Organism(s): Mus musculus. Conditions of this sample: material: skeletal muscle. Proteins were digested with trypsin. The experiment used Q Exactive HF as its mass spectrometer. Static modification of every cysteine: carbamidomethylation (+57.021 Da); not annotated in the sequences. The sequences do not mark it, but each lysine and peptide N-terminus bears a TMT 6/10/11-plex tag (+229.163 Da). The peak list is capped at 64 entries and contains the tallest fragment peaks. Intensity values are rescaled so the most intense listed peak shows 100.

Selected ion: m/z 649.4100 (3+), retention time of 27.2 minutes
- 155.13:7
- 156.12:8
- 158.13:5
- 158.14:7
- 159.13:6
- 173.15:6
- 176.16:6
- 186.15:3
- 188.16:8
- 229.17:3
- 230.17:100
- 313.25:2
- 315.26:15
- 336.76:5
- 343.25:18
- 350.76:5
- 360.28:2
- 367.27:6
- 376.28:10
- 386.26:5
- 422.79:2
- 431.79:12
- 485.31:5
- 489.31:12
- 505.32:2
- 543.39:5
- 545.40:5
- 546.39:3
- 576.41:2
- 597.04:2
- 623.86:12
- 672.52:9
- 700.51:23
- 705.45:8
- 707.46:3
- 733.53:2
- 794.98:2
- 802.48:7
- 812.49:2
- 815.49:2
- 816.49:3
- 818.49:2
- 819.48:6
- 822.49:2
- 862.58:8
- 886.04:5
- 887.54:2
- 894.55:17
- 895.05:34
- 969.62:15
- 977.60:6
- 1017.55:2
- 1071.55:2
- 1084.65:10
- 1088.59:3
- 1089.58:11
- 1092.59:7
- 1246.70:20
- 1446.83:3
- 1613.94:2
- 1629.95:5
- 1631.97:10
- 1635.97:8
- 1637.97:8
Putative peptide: IKPGDDEKK, 99%
Formula: C76[13C]16H156N16[15N]4O24; Calculated monoisotopic mass: 1945.2020 Da; Explained intensity: 55%; Protein: Titin (Ttn, A2ASS6); Protein positions: 33518-33526; Protein's organism: Mus musculus; Measured neutral mass: 1945.208 Da; Residues whose order the peaks leave open: P3-D5
Assigned peaks:
- 155.13:7 "none"
- 156.12:8 "none"
- 158.13:5 "none"
- 158.14:7 "none"
- 159.13:6 "none"
- 173.15:6 "none"
- 176.16:6 "none"
- 186.15:3 "none"
- 188.16:8 "none"
- 229.17:3 "none"
- 230.17:100 "intact tag"
- 313.25:2 "none"
- 315.26:15 "a1"
- 336.76:5 "none"
- 343.25:18 "b1"
- 350.76:5 "b2(2+)"
- 360.28:2 "none"
- 367.27:6 "y2(2+)"
- 376.28:10 "y1"
- 386.26:5 "none"
- 422.79:2 "y3-18(2+)"
- 431.79:12 "y3(2+)"
- 485.31:5 "b5(2+)"
- 489.31:12 "y4(2+)"
- 505.32:2 "none"
- 543.39:5 "none"
- 545.40:5 "none"
- 546.39:3 "none"
- 576.41:2 "none"
- 597.04:2 "none"
- 623.86:12 "y7(2+)"
- 672.52:9 "a2"
- 700.51:23 "b2"
- 705.45:8 "none"
- 707.46:3 "none"
- 733.53:2 "y2"
- 794.98:2 "none"
- 802.48:7 "y8(2+)"
- 812.49:2 "none"
- 815.49:2 "none"
- 816.49:3 "none"
- 818.49:2 "none"
- 819.48:6 "none"
- 822.49:2 "none"
- 862.58:8 "y3"
- 886.04:5 "none"
- 887.54:2 "none"
- 894.55:17 "none"
- 895.05:34 "none"
- 969.62:15 "b5"
- 977.60:6 "y4"
- 1017.55:2 "none"
- 1071.55:2 "none"
- 1084.65:10 "b6"
- 1088.59:3 "none"
- 1089.58:11 "none"
- 1092.59:7 "none"
- 1246.70:20 "y7"
- 1446.83:3 "none"
- 1613.94:2 "none"
- 1629.95:5 "none"
- 1631.97:10 "none"
- 1635.97:8 "none"
- 1637.97:8 "none"